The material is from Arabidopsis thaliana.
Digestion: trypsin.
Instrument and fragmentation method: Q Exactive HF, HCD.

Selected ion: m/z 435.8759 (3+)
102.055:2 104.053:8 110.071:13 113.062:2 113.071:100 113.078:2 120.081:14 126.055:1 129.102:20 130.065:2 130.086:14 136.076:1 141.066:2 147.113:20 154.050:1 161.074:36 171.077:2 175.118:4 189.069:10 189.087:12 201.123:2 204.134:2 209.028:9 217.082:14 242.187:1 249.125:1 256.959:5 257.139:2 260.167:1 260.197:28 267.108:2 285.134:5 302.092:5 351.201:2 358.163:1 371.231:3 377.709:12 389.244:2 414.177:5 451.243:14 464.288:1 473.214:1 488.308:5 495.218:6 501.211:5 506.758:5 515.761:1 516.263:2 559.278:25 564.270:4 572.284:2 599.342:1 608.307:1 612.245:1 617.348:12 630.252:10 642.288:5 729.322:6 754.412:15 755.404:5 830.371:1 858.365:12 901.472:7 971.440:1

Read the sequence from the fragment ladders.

Neutral mass 1304.606 Da (precursor m/z 435.8759, 3+).

y-ion ladder, read starting at the C-terminus, from H2O plus a proton (19.018):
y1 147.113: +128.095 = K
y2 260.197: +113.084 = L/I
y3 389.244: +129.047 = E
y4 488.308: +99.064 = V
y5 617.348: +129.040 = E
y6 754.412: +137.064 = H
y7 901.472: +147.060 = F
Whole peptide (MH+) minus the last y ion: 404.14 = a gap, not read here

Combined: [404.14]FHEVELK. These steps give only the mass of each gap. Read L as L or I.

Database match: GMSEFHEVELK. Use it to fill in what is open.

GMSE accounts for the 404.14 gap (calc. 404.137).
Whole peptide: calculated 1304.607 Da, measured 1304.606.

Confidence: firm, 99%
Assignments: Imm-E (102.055), Imm-M (104.053), Imm-H (110.071), Imm-F (120.081), y1-H2O (129.102), y1-NH3 (130.086), y1 (147.113), a2 (161.074), b2 (189.069), internal SE-CO (189.087), internal SE (217.082), y2-H2O (242.187), internal FH-CO (257.139), y2 (260.197), internal HE (267.108), internal FH (285.134), internal EVE (358.163), y3-H2O (371.231), y6²⁺ (377.709), y3 (389.244), internal EFH (414.177), y7²⁺ (451.243), y4 (488.308), internal HEVE (495.218), internal SEFH (501.211), y8-H2O²⁺ (506.758), y8²⁺ (515.761), y9²⁺ (559.278), y5-H2O (599.342), y5 (617.348), y6 (754.412), y7 (901.472)